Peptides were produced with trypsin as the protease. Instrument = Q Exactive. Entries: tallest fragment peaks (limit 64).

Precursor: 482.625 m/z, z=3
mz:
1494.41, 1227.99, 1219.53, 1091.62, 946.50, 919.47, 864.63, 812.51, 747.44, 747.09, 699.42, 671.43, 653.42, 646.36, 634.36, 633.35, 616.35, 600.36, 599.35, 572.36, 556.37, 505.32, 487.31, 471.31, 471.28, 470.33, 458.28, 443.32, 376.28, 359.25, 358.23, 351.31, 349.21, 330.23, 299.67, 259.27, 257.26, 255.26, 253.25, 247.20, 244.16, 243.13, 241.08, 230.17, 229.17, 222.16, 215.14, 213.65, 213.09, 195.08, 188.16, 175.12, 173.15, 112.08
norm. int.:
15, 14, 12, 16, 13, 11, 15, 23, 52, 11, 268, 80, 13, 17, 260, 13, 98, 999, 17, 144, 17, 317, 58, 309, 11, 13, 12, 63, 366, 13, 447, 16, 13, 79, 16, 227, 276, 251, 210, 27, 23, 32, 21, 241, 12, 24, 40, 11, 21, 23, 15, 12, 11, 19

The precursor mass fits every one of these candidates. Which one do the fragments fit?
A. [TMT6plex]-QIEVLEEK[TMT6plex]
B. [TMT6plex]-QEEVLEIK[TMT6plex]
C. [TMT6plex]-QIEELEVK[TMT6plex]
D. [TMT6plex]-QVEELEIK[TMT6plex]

[TMT6plex]-QIEVLEEK[TMT6plex], choice A. Matches among the b and y ions: 9 for A, 2 for B, 4 for C and 2 for D.

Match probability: 0.99
Fragment matches: y1 376.28, y2 505.32, y3 634.36, y4 747.44, b1 358.23, b2 471.31, b3 600.36, b4 699.42, b5 812.51, y1-17 359.25, y2-18 487.31, y2-18(2+) 244.16, y3-18 616.35, a1 330.23, a2 443.32, a3 572.36, a4 671.43, IE-28 internal 215.14, IE internal 243.13, intact tag 230.17